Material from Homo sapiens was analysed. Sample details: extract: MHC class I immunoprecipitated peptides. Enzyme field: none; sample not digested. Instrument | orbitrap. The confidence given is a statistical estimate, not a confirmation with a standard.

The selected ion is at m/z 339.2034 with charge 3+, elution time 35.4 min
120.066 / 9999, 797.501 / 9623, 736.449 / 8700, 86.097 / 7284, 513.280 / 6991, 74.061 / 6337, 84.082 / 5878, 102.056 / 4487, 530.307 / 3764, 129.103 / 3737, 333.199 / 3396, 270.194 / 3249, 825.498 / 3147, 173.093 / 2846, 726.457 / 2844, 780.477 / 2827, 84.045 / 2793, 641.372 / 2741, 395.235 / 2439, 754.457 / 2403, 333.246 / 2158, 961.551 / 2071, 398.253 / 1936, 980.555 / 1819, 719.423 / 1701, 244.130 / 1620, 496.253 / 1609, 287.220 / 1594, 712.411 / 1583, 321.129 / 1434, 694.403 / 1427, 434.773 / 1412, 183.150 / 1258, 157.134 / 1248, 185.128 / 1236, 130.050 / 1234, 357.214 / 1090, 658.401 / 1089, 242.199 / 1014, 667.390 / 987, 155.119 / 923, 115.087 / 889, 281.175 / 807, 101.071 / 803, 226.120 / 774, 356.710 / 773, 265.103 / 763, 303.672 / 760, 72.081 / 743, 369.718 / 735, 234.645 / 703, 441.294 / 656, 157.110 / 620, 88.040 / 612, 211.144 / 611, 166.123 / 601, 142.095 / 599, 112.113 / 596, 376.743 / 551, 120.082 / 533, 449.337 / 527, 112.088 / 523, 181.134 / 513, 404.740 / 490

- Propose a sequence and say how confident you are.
  RLQDKLAAT (prob. 99%)

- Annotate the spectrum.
  120.066 -> y1+ | 797.501 -> a7+ | 736.449 -> b6-H2O+ | 86.097 -> Imm-L/I | 513.280 -> b4+ | 74.061 -> Imm-T | 84.082 -> Imm-K-NH3 | 102.056 -> y1-H2O+ | 333.199 -> precursor-H2O+++ | 270.194 -> b2+ | 825.498 -> b7+ | 173.093 -> y2-H2O+ | 84.045 -> Imm-Q-NH3 | 641.372 -> b5+ | 754.457 -> b6+ | 398.253 -> b3+ | 244.130 -> y3-H2O+ | 496.253 -> b4-NH3+ | 157.134 -> LA-CO internal | 185.128 -> LA internal | 357.214 -> y4-H2O+ | 242.199 -> a2+ | 101.071 -> Imm-Q | 88.040 -> Imm-D | 112.088 -> Imm-R-NH3 | 404.740 -> b7-NH3++

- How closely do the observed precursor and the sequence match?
  From the calculated m/z, 339.2013, an error of +6.1 ppm follows.

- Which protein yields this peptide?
  Mitoregulin (MTLN, Q8NCU8), residues 41 to 49.

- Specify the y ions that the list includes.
  y1.